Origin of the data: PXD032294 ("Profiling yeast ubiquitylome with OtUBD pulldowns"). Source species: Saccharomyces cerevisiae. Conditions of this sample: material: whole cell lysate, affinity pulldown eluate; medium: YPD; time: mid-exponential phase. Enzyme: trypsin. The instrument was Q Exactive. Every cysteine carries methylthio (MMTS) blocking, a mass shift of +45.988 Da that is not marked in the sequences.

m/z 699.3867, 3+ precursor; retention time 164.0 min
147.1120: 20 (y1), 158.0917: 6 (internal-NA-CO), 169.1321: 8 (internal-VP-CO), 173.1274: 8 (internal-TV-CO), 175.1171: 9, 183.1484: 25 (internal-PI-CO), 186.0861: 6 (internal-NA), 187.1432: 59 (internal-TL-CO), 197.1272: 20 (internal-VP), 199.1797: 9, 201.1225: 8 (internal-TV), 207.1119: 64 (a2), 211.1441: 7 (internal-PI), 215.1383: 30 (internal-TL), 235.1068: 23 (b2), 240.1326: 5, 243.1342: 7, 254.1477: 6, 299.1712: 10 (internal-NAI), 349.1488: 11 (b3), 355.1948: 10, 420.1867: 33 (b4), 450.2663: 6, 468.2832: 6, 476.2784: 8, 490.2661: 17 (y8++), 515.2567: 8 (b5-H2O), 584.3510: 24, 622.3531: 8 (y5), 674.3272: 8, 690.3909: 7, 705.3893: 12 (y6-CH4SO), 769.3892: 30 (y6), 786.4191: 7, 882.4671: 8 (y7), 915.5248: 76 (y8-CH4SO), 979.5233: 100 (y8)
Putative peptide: SFNAILGTLTVPIM[Oxidation]FNTLK
Reliability: 0.90
Modified residues: oxidation on M14; Formula: C97H158N22O27S; Theoretical neutral mass: 2095.1387 Da; Mass error: -0.2 ppm; Cleavages seen: 8 of 18; Measured neutral mass: 2095.138 Da; Order taken from the database: S1-F2, I5-V11, F15-L18